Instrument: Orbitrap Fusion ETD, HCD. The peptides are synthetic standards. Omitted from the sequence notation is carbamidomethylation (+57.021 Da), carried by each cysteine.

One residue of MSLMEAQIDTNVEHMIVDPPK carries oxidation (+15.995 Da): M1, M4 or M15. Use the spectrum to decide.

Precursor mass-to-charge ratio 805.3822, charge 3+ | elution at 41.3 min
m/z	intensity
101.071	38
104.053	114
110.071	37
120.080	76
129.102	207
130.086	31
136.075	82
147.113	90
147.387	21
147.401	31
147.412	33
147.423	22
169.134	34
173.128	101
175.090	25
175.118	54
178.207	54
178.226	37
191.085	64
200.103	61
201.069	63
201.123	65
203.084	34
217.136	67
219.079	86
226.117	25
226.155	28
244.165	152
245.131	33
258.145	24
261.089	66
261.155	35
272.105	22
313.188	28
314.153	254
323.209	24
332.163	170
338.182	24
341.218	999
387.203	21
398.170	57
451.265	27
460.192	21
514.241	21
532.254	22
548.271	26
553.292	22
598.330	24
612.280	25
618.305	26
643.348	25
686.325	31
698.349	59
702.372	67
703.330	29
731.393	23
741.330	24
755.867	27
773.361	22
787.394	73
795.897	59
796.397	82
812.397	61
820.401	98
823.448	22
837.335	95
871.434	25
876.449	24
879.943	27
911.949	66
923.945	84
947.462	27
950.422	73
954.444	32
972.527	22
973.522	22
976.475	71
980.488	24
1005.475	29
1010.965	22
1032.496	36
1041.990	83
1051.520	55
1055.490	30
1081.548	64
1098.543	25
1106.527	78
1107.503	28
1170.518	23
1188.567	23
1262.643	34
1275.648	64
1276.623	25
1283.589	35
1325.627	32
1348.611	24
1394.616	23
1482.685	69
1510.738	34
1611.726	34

y16++ at 911.949, y17++ at 976.475 and y9+ at 1081.548 can be matched with the modification on M15, but not with it on M4. Fits M15, not M1: b2+ at 219.079, b3+ at 332.163 and y18++ at 1041.990. Modification site M15, peptide MSLMEAQIDTNVEHM(ox)IVDPPK.

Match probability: 0.99
Annotated peaks:
y1+ 147.113
y2+ 244.165
y3+ 341.218
y9+ 1081.548
y12++ 698.349
y13+ 1510.738
y13++ 755.867
y14++ 812.397
y15++ 876.449
y16++ 911.949
y17++ 976.475
y18++ 1041.990
y19++ 1098.543
b2+ 219.079
b3+ 332.163
y1-H2O+ 129.102
y1-NH3+ 130.086
y2-H2O+ 226.155
y3-H2O+ 323.209
y9-H2O++ 532.254
y11-H2O+ 1276.623
y16-CH4SO++ 879.943
b2-H2O+ 201.069
b3-H2O+ 314.153
a2+ 191.085
internal-SL-CO 173.128
internal-AQ 200.103
internal-SL 201.123
internal-LM-CO 217.136
internal-LM 245.131
internal-ME 261.089
internal-AQI 313.188
internal-MEAQ 460.192
immonium Q 101.071
immonium M 104.053
immonium H 110.071